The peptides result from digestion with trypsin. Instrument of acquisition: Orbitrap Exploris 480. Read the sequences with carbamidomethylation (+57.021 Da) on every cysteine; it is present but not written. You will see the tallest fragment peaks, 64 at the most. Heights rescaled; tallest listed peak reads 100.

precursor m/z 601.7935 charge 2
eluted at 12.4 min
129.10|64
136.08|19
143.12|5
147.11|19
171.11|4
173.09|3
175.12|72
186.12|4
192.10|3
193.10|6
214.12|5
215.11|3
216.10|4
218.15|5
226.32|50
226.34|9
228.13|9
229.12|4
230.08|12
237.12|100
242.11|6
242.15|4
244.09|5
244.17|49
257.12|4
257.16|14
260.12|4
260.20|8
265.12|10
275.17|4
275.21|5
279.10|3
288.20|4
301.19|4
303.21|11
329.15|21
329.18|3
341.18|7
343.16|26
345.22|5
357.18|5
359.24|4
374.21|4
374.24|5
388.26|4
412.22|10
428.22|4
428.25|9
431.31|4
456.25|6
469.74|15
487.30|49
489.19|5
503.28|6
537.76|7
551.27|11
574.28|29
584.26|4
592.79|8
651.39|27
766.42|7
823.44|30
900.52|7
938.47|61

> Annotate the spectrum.
- imm(Y), 136.08
- y1, 175.12
- GDG internal, 230.08
- a2, 237.12
- b2, 265.12
- YD internal, 279.10
- y2, 303.21
- y7^2, 412.22
- y3, 431.31
- y8^2, 469.74
- y9^2, 551.27
- precursor-H2O^2, 592.79
- y5, 651.39
- y6, 766.42
- y7, 823.44
- y8, 938.47

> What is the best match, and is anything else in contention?
* TYDGDGYKKR: 99%

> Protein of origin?
Diphosphoinositol polyphosphate phosphohydrolase 1 (Nudt3, Q566C7), residues 11 to 20.

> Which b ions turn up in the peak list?
b2.

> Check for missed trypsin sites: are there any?
2 altogether: after K8 and K9.

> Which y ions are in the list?
y1, y2, y3, y5, y6, y7, y8 and y9.